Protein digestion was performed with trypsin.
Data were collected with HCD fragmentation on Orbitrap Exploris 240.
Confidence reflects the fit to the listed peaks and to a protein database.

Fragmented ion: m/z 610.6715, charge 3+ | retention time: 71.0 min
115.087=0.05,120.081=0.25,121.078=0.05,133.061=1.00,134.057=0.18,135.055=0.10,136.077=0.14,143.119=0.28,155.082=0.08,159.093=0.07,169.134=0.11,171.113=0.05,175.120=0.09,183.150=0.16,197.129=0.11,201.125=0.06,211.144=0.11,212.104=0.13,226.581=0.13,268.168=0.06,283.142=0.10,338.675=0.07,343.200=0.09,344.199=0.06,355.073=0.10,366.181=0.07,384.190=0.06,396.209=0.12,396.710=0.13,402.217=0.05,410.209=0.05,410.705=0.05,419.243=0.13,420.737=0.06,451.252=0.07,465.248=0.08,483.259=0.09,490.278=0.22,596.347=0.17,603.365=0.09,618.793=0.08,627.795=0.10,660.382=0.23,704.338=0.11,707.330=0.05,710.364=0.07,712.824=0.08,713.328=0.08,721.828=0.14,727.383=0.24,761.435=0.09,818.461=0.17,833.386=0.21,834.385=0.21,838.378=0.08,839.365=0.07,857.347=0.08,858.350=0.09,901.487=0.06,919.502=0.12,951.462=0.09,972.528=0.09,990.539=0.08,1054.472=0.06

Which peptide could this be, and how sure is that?
PNATVIMLATGTGIAPFR 99%

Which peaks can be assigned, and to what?
120.081 = F immonium, 175.120 = y1, 212.104 = b2, 283.142 = b3, 343.200 = int. LATG, 344.199 = int. VIM, 366.181 = b4-H2O, 384.190 = b4, 402.217 = y3-NH3, 419.243 = y3, 451.252 = y9-H2O++, 465.248 = b5-H2O, 483.259 = b5, 490.278 = y4, 596.347 = b6, 603.365 = y5, 660.382 = y6, 710.364 = b7-NH3, 727.383 = b7, 761.435 = y7, 818.461 = y8, 901.487 = y9-H2O, 919.502 = y9, 972.528 = y10-H2O, 990.539 = y10

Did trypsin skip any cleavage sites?
The peptide contains none.